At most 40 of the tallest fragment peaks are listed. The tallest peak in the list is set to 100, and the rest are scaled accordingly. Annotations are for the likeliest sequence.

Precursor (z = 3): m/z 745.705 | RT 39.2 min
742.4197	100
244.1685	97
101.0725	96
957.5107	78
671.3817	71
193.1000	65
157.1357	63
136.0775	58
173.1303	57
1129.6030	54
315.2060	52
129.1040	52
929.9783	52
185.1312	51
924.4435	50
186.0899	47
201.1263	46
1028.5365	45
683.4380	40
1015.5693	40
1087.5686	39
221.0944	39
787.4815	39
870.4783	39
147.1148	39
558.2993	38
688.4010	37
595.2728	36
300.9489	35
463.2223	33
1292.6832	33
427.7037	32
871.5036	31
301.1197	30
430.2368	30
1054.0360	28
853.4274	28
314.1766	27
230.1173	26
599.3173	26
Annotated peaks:
  742.4197 y7
  244.1685 y2
  101.0725 a2
  957.5107 y9
  671.3817 y6
  157.1357 AL-CO internal
  136.0775 imm. Y
  173.1303 TV-CO internal
  1129.6030 y11
  315.2060 y3
  129.1040 y1-H2O
  929.9783 y17 2+
  185.1312 AL internal
  201.1263 TV internal
  1028.5365 y10
  870.4783 y8
  147.1148 y1
  558.2993 y5
  595.2728 b11-H2O 2+
  463.2223 b9-H2O 2+
  1292.6832 y12
  427.7037 b8-H2O 2+
  430.2368 y4
  1054.0360 y19 2+
  230.1173 b3
Rank 1: AGTM(+15.99)TTVH(+57.02)AYTASQALQDAPK 70%

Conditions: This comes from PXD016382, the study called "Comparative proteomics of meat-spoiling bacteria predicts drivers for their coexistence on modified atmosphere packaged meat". Protein digestion was performed with trypsin. Fragment spectra were generated by HCD and measured on Q Exactive HF-X.